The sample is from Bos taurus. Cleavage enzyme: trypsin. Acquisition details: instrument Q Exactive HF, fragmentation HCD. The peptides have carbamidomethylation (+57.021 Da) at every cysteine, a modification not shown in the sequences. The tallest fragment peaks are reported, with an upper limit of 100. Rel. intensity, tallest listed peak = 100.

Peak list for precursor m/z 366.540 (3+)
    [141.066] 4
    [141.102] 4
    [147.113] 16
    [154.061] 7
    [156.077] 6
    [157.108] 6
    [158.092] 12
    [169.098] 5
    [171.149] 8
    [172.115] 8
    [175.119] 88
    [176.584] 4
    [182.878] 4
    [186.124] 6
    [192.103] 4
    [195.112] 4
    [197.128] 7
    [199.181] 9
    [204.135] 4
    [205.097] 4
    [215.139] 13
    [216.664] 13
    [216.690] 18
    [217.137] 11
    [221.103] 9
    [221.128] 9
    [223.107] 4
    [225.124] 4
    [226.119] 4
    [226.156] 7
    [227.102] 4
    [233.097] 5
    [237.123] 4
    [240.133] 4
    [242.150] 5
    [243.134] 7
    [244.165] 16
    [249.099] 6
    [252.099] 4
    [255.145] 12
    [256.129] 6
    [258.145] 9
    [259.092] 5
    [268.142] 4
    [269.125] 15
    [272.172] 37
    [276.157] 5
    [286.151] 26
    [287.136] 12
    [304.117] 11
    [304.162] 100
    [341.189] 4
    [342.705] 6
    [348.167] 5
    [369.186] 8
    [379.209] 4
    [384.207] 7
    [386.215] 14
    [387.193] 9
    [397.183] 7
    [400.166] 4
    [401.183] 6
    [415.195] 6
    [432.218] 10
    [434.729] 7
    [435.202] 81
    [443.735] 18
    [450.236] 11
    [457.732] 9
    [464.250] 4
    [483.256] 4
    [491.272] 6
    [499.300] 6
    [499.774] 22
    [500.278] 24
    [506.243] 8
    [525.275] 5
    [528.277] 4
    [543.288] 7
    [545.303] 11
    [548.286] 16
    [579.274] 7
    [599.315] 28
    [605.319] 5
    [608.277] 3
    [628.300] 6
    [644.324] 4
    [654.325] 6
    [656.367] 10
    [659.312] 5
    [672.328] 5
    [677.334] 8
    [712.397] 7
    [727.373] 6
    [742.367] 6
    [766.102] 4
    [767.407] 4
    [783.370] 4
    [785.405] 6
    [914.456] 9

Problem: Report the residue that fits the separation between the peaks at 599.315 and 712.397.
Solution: Subtraction gives 113.082, which matches the residue mass of leucine or isoleucine (L/I) (113.084).

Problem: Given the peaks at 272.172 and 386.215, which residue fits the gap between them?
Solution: The residue matching the gap of 114.043 is asparagine (N), residue mass 114.043.

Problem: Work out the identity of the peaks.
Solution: y1 at 175.119; y2 at 272.172; y3 at 386.215; y4 at 499.300; y7^2 at 450.236; y8^2 at 499.774; b5 at 599.315; b6 at 712.397; y1-H2O at 157.108; y1-NH3 at 158.092; y2-NH3 at 255.145; y3-NH3 at 369.186; a2 at 171.149; y8^2 13C at 500.278

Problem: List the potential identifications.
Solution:
  VVREDLNPR [99%]